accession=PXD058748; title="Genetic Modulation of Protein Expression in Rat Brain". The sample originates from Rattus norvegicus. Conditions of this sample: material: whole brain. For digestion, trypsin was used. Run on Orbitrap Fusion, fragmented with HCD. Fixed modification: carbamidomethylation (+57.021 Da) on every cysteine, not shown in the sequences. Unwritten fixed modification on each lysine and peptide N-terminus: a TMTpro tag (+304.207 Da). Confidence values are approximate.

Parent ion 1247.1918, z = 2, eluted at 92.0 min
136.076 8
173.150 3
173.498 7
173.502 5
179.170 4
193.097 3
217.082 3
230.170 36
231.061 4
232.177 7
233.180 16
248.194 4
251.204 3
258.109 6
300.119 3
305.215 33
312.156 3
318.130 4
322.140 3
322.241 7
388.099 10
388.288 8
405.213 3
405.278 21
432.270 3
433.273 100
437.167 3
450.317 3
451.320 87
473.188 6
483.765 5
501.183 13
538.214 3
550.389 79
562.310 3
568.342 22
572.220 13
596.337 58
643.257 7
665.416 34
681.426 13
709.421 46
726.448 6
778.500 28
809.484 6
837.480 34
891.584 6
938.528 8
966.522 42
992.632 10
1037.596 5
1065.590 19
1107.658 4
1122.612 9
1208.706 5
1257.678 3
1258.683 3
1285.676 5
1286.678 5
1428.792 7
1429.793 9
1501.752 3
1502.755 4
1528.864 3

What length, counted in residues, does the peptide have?
Residues: 16.

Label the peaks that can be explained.
y1 +K (451.320) | y2 +V (550.389) | y3 +D (665.416) | y4 +L (778.500) | y5 +I (891.584) | y6 +T (992.632) | y7 +D (1107.658) | y8 +T (1208.706) | y10 +GY (1428.792) | b1 +Q (433.273) | b2 +Y (596.337) | b3 +L (709.421) | b4 +Q (837.480) | b5 +E (966.522) | b6 +V (1065.590) | b7 +G (1122.612) | b8 +Y (1285.676) | b10 +TD (1501.752) | a1 (405.278) | a2 (568.342) | a3 (681.426) | a4 (809.484) | a5 (938.528) | a6 (1037.596) | a8 (1257.678) | int(TD) (217.082) | int(QE) (258.109) | int(TDT-18) (300.119) | int(TDT) (318.130) | int(GYT) (322.140) | int(YLQ) (405.213) | int(GYTD) (437.167) | immonium Y (136.076) | intact tag (305.215) | a8 13C (1258.683) | b8 13C (1286.678) | y10 13C (1429.793) | b10 13C (1502.755)

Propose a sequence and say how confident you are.
QYLQEVGYTDTILDVK
Posterior probability: 99%